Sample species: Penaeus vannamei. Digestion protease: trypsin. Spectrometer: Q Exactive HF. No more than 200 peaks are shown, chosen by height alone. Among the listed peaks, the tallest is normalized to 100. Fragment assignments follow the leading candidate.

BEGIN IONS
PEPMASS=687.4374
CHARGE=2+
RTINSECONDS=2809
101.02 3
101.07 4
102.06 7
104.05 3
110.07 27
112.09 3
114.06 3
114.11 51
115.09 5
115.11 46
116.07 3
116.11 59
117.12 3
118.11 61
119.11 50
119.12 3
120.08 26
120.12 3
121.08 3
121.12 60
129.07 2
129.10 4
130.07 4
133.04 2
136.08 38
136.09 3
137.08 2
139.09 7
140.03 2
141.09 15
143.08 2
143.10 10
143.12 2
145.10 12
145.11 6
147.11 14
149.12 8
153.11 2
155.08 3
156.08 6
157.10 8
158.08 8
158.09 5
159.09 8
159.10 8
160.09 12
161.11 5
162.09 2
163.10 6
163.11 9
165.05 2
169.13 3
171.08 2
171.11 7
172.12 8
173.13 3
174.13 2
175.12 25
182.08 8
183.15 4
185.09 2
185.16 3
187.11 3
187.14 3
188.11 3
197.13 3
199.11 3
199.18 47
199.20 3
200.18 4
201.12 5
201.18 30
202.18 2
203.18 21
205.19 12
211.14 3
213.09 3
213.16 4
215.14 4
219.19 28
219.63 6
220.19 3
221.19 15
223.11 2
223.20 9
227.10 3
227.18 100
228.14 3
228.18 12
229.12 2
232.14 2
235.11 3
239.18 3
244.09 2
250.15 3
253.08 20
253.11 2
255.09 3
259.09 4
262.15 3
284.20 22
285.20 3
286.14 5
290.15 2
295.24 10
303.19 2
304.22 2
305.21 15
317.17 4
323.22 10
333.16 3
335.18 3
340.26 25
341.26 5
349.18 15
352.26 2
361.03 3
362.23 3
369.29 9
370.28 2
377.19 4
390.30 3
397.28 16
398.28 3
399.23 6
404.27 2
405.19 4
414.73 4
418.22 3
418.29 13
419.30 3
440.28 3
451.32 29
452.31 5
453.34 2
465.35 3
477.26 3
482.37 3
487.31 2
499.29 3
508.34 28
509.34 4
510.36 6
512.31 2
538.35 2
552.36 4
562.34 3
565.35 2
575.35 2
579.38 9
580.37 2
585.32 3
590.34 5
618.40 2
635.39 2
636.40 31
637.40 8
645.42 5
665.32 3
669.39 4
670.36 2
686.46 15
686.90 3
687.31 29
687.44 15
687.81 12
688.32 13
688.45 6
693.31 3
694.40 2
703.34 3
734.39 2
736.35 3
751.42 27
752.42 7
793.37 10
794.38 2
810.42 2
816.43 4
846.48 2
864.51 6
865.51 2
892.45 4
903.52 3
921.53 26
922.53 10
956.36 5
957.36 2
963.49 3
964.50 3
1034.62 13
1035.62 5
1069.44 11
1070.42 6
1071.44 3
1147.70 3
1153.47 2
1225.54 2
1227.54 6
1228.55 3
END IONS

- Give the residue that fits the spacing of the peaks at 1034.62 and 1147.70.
  The spacing of 113.08 matches leucine or isoleucine (L/I), whose residue mass is 113.08.

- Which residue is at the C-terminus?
  K = lysine.

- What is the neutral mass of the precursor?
  1372.860 Da, the result of (m/z minus 1.00728) times 2.

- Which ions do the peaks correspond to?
  reporter ion = 114.11, reporter ion = 115.11, reporter ion = 116.11, reporter ion = 117.12, reporter ion = 118.11, reporter ion = 119.11, reporter ion = 120.12, reporter ion = 121.12, a2 = 199.18, a2 M+1 = 200.18, b2 = 227.18, b2 M+1 = 228.18, DGA internal = 244.09, ILG internal = 284.20, ILG internal M+1 = 285.20, GLD internal = 286.14, b3 = 340.26, b3 M+1 = 341.26, LILG internal = 397.28, LILG internal M+1 = 398.28, LGLD internal = 399.23, y1 = 451.32, y1 M+1 = 452.31, b4 = 453.34, a5 = 482.37, y2 = 508.34, y2 M+1 = 509.34, b5 = 510.36, y3-NH3 = 562.34, y9-H2O++ = 565.35, y3 = 579.38, y4 = 636.40, y4 M+1 = 637.40, precursor++ = 687.44, y5-NH3 = 734.39, y5 = 751.42, y5 M+1 = 752.42, y6 = 864.51, y6 M+1 = 865.51, y7-H2O = 903.52, y7 = 921.53, y7 M+1 = 922.53, y8 = 1034.62, y8 M+1 = 1035.62, y9 = 1147.70

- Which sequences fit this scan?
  {"ILILGLDGAGK(+304.21)": "99%"}

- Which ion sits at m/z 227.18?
  Ion b2 is the peak at m/z 227.18: the first 2 residues (IL), charge 1+.

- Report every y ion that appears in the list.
  y1, y2, y3, y4, y5, y6, y7, y8 and y9.

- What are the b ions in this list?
  b2, b3, b4 and b5.

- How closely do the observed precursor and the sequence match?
  Theory gives m/z 687.4371; the error is then +0.4 ppm.